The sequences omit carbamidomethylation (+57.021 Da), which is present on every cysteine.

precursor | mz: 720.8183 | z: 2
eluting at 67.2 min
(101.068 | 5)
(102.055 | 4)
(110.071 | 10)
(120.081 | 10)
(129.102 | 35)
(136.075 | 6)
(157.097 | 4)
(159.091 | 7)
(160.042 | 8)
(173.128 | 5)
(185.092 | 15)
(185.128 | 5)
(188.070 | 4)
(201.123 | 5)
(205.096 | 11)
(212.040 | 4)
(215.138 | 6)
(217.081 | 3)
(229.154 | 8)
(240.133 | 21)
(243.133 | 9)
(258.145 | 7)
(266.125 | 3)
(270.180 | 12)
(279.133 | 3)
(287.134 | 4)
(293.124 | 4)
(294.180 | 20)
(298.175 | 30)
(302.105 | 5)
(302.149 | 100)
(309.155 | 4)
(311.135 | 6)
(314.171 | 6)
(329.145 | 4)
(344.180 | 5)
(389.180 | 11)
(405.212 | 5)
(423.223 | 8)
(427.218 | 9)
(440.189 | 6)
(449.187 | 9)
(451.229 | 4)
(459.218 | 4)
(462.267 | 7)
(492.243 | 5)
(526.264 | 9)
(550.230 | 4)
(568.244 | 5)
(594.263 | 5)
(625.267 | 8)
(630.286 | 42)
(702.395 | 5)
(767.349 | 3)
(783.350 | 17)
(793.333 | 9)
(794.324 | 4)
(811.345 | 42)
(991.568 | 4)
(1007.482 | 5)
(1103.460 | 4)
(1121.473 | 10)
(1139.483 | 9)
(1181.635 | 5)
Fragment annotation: immonium H at 110.071 | internal-SP-CO at 157.097 | immonium W at 159.091 | internal-SP at 185.092 | y1 at 205.096 | b3 at 266.125 | y2 at 302.149 | internal-PGSS at 329.145 | y3 at 389.180 | b5 at 440.189 | b6-H2O at 550.230 | b6 at 568.244 | b7 at 625.267 | y6 at 630.286 | a8 at 783.350 | b8-H2O at 793.333 | b8-NH3 at 794.324 | b8 at 811.345 | b12-H2O at 1121.473 | b12 at 1139.483
Plausible peptides:
#1 AGHSSQGWPGSSPW (high, 99%)
Calculated mass: 1439.6218 Da; Mass error: +0.2 ppm; Explained intensity: 49%; Backbone bonds with an ion: 8 of 13; Source protein: MAPK-interacting and spindle-stabilizing protein-like (Mapk1ip1l, Q8BH93); Observed mass: 1439.622 Da

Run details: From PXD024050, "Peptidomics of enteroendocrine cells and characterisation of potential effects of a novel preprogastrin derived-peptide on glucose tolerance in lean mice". Species of origin: Mus musculus. No protease was added before measurement. The instrument used was Q Exactive.